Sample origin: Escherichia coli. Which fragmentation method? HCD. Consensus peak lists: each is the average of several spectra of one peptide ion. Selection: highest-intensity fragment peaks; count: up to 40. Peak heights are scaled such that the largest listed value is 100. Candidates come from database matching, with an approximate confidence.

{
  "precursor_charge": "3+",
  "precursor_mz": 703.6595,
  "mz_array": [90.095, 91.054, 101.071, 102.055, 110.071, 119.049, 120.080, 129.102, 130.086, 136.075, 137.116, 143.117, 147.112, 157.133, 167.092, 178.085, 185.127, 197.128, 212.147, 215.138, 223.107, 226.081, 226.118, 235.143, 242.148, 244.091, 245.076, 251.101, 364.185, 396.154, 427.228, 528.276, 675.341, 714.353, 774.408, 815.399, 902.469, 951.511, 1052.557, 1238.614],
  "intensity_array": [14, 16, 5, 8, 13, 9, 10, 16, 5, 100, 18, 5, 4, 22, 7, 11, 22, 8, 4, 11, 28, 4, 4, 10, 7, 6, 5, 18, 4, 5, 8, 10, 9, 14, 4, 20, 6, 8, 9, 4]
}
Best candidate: YSYVDENGETK(+8.01)TWTGQGR(+10.01)
Confidence: 0.99
Intensity explained: 58%
Bond coverage: 10 of 17
Stretches of unproven order: Y1-S2, Y3-N7, G8-E9, G15-Q16
Assignments: 136.075: imm(Y), 223.107: a2, 185.127: y1, 815.399: y7, 251.101: b2, 714.353: y6, 528.276: y5, 1052.557: y9, 102.055: imm(E), 427.228: y4, 951.511: y8, 242.148: y2, 244.091: EN internal, 101.071: imm(Q), 245.076: DE internal, 396.154: b3-H2O, 1238.614: y11, 226.081: EN-H2O internal